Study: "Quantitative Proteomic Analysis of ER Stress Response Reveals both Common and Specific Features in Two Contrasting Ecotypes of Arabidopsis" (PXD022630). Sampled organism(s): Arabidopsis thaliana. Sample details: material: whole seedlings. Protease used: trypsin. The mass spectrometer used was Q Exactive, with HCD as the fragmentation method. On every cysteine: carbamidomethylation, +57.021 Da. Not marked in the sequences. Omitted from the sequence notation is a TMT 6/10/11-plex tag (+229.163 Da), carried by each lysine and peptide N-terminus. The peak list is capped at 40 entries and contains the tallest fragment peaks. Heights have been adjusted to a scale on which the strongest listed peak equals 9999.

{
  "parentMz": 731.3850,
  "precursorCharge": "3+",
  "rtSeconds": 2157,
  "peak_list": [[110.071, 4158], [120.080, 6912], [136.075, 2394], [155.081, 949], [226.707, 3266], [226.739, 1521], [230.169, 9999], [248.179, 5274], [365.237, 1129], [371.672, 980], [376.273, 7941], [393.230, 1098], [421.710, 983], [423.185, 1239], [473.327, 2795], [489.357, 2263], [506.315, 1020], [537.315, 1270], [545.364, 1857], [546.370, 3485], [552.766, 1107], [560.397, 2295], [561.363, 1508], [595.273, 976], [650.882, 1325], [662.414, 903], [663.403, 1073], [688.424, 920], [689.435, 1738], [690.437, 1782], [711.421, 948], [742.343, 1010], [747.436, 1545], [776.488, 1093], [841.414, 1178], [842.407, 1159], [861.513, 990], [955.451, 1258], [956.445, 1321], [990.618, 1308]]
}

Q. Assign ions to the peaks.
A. 376.273 (y1); 489.357 (y2); 560.397 (y3); 689.435 (y4); 861.513 (y6); 595.273 (b3); 742.343 (b4); 841.414 (b5); 955.451 (b6); 120.080 (Imm-F); 230.169 (tag ion); 842.407 (b5 isotope); 956.445 (b6 isotope)

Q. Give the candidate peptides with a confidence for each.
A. AM[+15.9949]M[+15.9949]FVNFTGATAEALK
Chance of being right: 99%

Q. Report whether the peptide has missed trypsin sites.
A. Missed cleavages: none.